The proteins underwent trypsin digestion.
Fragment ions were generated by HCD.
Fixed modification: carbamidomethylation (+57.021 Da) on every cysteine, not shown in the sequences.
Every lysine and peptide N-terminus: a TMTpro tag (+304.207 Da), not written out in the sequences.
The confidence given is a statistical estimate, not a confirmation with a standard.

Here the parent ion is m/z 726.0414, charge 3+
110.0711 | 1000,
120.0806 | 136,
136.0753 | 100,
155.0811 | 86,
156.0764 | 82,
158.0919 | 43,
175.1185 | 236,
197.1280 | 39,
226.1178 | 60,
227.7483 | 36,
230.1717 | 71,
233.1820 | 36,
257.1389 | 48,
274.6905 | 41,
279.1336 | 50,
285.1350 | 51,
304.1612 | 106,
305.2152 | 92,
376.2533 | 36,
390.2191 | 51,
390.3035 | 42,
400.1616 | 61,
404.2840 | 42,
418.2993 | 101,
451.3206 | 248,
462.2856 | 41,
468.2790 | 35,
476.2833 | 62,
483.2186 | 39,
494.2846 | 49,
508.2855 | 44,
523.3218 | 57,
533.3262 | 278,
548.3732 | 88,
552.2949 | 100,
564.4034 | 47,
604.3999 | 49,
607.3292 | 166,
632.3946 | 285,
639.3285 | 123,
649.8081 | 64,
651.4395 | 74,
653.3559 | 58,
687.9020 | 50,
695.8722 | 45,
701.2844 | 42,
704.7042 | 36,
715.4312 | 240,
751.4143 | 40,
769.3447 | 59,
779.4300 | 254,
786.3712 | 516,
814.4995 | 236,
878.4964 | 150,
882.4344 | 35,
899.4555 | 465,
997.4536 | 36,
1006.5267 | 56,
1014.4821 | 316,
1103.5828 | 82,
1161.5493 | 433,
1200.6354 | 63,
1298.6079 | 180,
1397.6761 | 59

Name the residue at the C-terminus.
R, that is, arginine.

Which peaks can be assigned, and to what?
110.07 -> Imm-H, 786.37 -> y6, 899.46 -> y7, 1161.55 -> y9, 1014.48 -> y8, 632.39 -> b3, 533.33 -> b2, 779.43 -> b4, 715.43 -> b4-CH4SO, 175.12 -> y1, 814.50 -> b5-CH4SO, 1298.61 -> y10, 878.50 -> b5, 120.08 -> Imm-F, 639.33 -> b8^2+, 304.16 -> y2, 418.30 -> b1, 305.22 -> cleaved tag, 649.81 -> y10^2+, 400.16 -> internal-HFD, 226.12 -> internal-PQ, 769.34 -> y6-NH3, 1397.68 -> y11, 285.14 -> internal-HF, 604.40 -> a3, 257.14 -> internal-HF-CO, 695.87 -> b9^2+, 508.29 -> b6^2+, 158.09 -> y1-NH3, 390.30 -> a1, 483.22 -> internal-PQQE, 704.70 -> precursor-CH4SO^3+, 997.45 -> y8-NH3, 882.43 -> y7-NH3

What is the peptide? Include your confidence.
IDVM[+15.9949]VHFDLPQQEER (99%)

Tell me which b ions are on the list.
b1, b2, b3, b4, b5, b6, b8 and b9.

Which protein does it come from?
ATPase family AAA domain-containing protein 3B (ATAD3B, Q5T9A4), residues 467 to 481.